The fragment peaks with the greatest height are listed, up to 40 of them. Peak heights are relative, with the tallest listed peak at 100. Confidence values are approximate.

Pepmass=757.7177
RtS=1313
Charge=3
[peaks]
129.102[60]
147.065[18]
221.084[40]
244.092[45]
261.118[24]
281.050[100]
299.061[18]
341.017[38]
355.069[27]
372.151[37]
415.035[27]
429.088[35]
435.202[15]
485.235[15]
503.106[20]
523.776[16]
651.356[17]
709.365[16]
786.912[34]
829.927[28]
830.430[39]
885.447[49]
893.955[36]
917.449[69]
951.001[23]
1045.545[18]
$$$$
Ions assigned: 435.202 (y3 +PM[+31.9898]R) | 917.449 (y8) | 1045.545 (y9 +K) | 829.927 (y16^2) | 893.955 (y17^2 +Q) | 244.092 (b3 +AGD) | 372.151 (b4 +Q) | 485.235 (b5 +I) | 885.447 (y17-NH3^2) | 830.430 (y16^2 iso1)
Interpretation: AGDQIQSGVDAAIKPGNTLPM[+31.9898]R, tentative
Measured neutral mass: 2270.131 Da

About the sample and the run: organism=Escherichia coli. Digestion: trypsin. Measurements were performed with Orbitrap Astral as the instrument.